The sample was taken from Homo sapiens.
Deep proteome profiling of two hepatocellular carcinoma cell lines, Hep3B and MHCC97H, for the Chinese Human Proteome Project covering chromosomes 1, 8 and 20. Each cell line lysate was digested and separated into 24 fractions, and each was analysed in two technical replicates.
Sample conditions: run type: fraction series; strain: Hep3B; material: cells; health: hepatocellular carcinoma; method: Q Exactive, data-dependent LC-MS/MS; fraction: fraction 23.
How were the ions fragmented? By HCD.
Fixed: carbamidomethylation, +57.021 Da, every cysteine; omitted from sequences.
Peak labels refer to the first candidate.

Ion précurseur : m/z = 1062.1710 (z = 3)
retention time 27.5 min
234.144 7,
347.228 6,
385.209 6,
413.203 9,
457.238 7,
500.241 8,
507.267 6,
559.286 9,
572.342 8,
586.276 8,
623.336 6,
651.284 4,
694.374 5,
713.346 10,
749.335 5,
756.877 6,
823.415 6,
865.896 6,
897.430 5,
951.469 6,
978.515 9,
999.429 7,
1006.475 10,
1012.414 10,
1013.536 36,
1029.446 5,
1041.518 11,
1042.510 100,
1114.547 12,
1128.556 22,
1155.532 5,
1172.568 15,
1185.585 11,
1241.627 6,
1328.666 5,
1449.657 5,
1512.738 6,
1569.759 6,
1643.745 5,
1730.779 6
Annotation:
385.209 → internal PSSL
413.203 → internal SLDP
457.238 → internal QSLQ
507.267 → y10^2
572.342 → y6
713.346 → b7
756.877 → y15^2
1006.475 → y20^2
1013.536 → y10
1041.518 → b10
1128.556 → y11
1155.532 → b11-17
1172.568 → b11
1241.627 → y12
1328.666 → y13
1512.738 → y15
1569.759 → y16
Proposed sequence: PSTGELQSLQMPESEGPSSLDPSQEGPTGLK at M+1
Estimated confidence: 90%
Matched intensity: 41%
Backbone bonds with an ion: 10 of 30
Protein: Sequestosome-1 (SQSTM1, Q13501)
Precursor neutral mass: 3183.491 Da (M+1 peak)
Order not fixed by the main ion series: P1-Q7, S8-Q10, P12-E15, P17-S18, P22-E25, G26-K31